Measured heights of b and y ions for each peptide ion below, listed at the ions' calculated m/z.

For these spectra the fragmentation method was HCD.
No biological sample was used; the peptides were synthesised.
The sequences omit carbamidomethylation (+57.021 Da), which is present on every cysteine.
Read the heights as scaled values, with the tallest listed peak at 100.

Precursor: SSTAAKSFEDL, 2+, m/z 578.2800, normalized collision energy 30
BEGIN PEAKS
132.102; 99% "y1+"
175.071; 40% "b2+"
247.129; 100% "y2+"
276.119; 6% "b3+"
347.156; 11% "b4+"
376.171; 7% "y3+"
418.193; 18% "b5+"
546.288; 8% "b6+"
633.320; 10% "b7+"
738.367; 49% "y6+"
809.404; 87% "y7+"
880.441; 77% "y8+"
909.431; 20% "b9+"
981.489; 41% "y9+"
1024.458; 36% "b10+"
END PEAKS

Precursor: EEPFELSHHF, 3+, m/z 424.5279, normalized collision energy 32
BEGIN PEAKS
166.086; 100% "y1+"
259.092; 6% "b2+"
303.145; 47% "y2+"
320.664; 3% "y5++"
440.204; 15% "y3+"
458.719; 14% "y7++"
507.246; 12% "y8++"
527.236; 20% "y4+"
640.320; 21% "y5+"
769.363; 29% "y6+"
916.431; 23% "y7+"
END PEAKS

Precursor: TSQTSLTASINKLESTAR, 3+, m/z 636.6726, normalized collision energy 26
BEGIN PEAKS
175.119; 2% "y1+"
189.087; 22% "b2+"
317.146; 6% "b3+"
402.732; 2% "y7++"
418.193; 8% "b4+"
434.236; 6% "y4+"
459.754; 4% "y8++"
516.296; 3% "y9++"
559.812; 10% "y10++"
563.278; 9% "y5+"
595.330; 17% "y11++"
618.309; 2% "b6+"
645.854; 40% "y12++"
676.362; 6% "y6+"
702.396; 23% "y13++"
745.912; 58% "y14++"
796.436; 100% "y15++"
804.457; 3% "y7+"
860.465; 56% "y16++"
903.981; 10% "y17++"
918.500; 4% "y8+"
1118.616; 2% "y10+"
1189.654; 2% "y11+"
END PEAKS

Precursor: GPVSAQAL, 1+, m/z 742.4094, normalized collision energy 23
BEGIN PEAKS
132.102; 1% "y1+"
155.081; 2% "b2+"
254.150; 7% "b3+"
331.198; 23% "y3+"
341.182; 5% "b4+"
402.235; 8% "y4+"
412.219; 32% "b5+"
489.267; 28% "y5+"
540.278; 73% "b6+"
611.315; 100% "b7+"
685.388; 2% "y7+"
END PEAKS

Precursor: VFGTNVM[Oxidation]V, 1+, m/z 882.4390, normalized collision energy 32
BEGIN PEAKS
247.144; 32% "b2+"
265.122; 100% "y2+"
304.166; 20% "b3+"
364.190; 36% "y3+"
405.213; 13% "b4+"
478.233; 11% "y4+"
519.256; 71% "b5+"
618.325; 59% "b6+"
636.302; 6% "y6+"
765.360; 17% "b7+"
783.371; 9% "y7+"
END PEAKS

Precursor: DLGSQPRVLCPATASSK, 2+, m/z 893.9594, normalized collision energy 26
BEGIN PEAKS
147.113; 9% "y1+"
234.145; 17% "y2+"
321.177; 22% "y3+"
373.172; 2% "b4+"
392.214; 14% "y4+"
493.262; 12% "y5+"
501.230; 2% "b5+"
564.299; 2% "y6+"
643.848; 8% "y12++"
647.832; 2% "b12++"
661.352; 20% "y7+"
698.356; 6% "b13++"
707.877; 2% "y13++"
733.875; 6% "b14++"
751.393; 3% "y14++"
779.904; 11% "y15++"
821.382; 11% "y8+"
836.446; 100% "y16++"
853.453; 2% "b8+"
966.537; 12% "b9+"
1126.567; 22% "b10+"
1286.688; 7% "y12+"
1294.657; 10% "b12+"
1395.705; 9% "b13+"
1466.742; 14% "b14+"
1553.774; 7% "b15+"
1640.806; 2% "b16+"
END PEAKS

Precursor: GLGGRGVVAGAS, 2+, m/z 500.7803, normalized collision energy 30
BEGIN PEAKS
106.050; 28% "y1+"
171.113; 13% "b2+"
177.087; 26% "y2+"
228.134; 5% "b3+"
234.108; 9% "y3+"
299.177; 10% "b7++"
305.146; 10% "y4+"
348.711; 4% "b8++"
384.230; 6% "b9++"
404.214; 3% "y5+"
412.741; 18% "b10++"
441.257; 3% "b5+"
448.259; 6% "b11++"
597.347; 25% "b7+"
696.415; 55% "b8+"
767.452; 62% "b9+"
824.474; 100% "b10+"
830.448; 25% "y10+"
895.511; 29% "b11+"
END PEAKS

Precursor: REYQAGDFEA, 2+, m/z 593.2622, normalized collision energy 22
BEGIN PEAKS
219.098; 17% "y2+"
286.151; 3% "b2+"
324.659; 3% "b5++"
353.169; 1% "b6++"
366.166; 10% "y3+"
410.683; 19% "b7++"
449.214; 5% "b3+"
481.193; 1% "y4+"
484.217; 31% "b8++"
538.214; 5% "y5+"
548.738; 66% "b9++"
577.273; 30% "b4+"
609.251; 9% "y6+"
648.310; 31% "b5+"
705.331; 15% "b6+"
737.310; 2% "y7+"
820.358; 100% "b7+"
967.427; 81% "b8+"
1096.469; 9% "b9+"
END PEAKS

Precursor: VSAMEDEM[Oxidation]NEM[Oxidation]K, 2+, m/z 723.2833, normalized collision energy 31
BEGIN PEAKS
147.113; 24% "y1+"
187.108; 55% "b2+"
258.145; 52% "b3+"
294.148; 50% "y2+"
389.185; 6% "b4+"
423.191; 17% "y3+"
518.228; 6% "b5+"
529.194; 5% "y8++"
537.234; 41% "y4+"
594.714; 42% "y9++"
630.233; 20% "y10++"
633.255; 9% "b6+"
673.749; 9% "y11++"
684.269; 21% "y5+"
813.312; 29% "y6+"
928.339; 83% "y7+"
1023.376; 8% "b9+"
1057.381; 100% "y8+"
1152.418; 5% "b10+"
1188.422; 62% "y9+"
1259.459; 39% "y10+"
1346.491; 35% "y11+"
END PEAKS

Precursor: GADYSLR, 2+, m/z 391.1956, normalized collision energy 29
BEGIN PEAKS
129.066; 46% "b2+"
175.119; 22% "y1+"
244.093; 13% "b3+"
269.653; 2% "y4++"
288.203; 10% "y2+"
375.235; 50% "y3+"
538.298; 67% "y4+"
653.325; 100% "y5+"
END PEAKS

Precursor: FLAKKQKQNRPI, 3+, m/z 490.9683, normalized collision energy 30
BEGIN PEAKS
229.155; 2% "y2+"
261.160; 12% "b2+"
332.197; 1% "b3+"
378.230; 2% "y6++"
385.256; 2% "y3+"
422.774; 3% "b7++"
486.803; 1% "b8++"
499.299; 5% "y4+"
506.307; 10% "y8++"
570.354; 17% "y9++"
605.873; 100% "y10++"
627.357; 7% "y5+"
662.415; 27% "y11++"
755.452; 4% "y6+"
883.511; 5% "y7+"
1011.606; 2% "y8+"
END PEAKS

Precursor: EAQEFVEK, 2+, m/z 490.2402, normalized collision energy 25
BEGIN PEAKS
147.113; 36% "y1+"
201.087; 12% "b2+"
276.155; 60% "y2+"
329.146; 2% "b3+"
375.224; 54% "y3+"
390.200; 31% "y6++"
425.719; 6% "y7++"
522.292; 85% "y4+"
605.257; 2% "b5+"
651.335; 100% "y5+"
779.393; 45% "y6+"
850.430; 8% "y7+"
END PEAKS

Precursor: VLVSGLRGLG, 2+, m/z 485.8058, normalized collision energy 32
BEGIN PEAKS
213.160; 54% "b2+"
312.228; 2% "b3+"
402.246; 2% "y4+"
515.330; 3% "y5+"
572.352; 19% "y6+"
659.383; 83% "y7+"
758.452; 100% "y8+"
871.536; 12% "y9+"
END PEAKS